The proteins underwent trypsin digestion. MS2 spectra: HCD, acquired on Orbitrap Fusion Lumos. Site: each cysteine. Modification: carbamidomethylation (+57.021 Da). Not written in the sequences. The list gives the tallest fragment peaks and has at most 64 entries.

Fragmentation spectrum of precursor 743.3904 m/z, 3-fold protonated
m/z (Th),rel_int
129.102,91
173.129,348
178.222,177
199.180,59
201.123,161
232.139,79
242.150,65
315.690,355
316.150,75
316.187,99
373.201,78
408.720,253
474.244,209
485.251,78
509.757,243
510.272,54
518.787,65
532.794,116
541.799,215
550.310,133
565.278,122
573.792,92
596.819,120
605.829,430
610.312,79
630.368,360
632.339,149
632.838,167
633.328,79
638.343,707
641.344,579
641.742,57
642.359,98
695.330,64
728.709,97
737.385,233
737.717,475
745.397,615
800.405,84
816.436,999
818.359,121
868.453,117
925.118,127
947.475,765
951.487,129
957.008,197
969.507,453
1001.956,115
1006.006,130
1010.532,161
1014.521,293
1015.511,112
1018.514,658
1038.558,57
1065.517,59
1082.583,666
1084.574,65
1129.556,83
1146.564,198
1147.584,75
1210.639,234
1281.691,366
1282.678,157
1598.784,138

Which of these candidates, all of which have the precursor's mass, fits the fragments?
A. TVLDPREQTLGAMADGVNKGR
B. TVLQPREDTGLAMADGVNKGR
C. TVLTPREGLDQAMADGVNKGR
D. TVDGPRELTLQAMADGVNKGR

TVDGPRELTLQAMADGVNKGR (D). Matched b and y ions by option: 18 for A, 18 for B, 22 for C and 28 for D.

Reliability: 99%
Identified fragments:
y8: 816.436
y9: 947.475
y18+++: 638.343
b10: 1082.583
y10: 1018.514
y7: 745.397
b12++: 641.344
prec-NH3+++: 737.717
b9: 969.507
b11++: 605.829
b12: 1281.691
y6: 630.368
y6++: 315.690
a2: 173.129
y19++: 1014.521
y8++: 408.720
y10++: 509.757
b11: 1210.639
y14++: 737.385
b10++: 541.799
y9++: 474.244
y11: 1146.564
y18++: 957.008
b12-NH3++: 632.838
b2: 201.123
b12-H2O++: 632.339
b15: 1598.784
y19-NH3++: 1006.006
b9-H2O: 951.487
y11-NH3++: 565.278
b11-H2O++: 596.819
b8: 868.453
b10-H2O++: 532.794
y11++: 573.792
y11-NH3: 1129.556
y2: 232.139
y7++: 373.201
b9++: 485.251
b3: 316.150
internal LQ: 242.150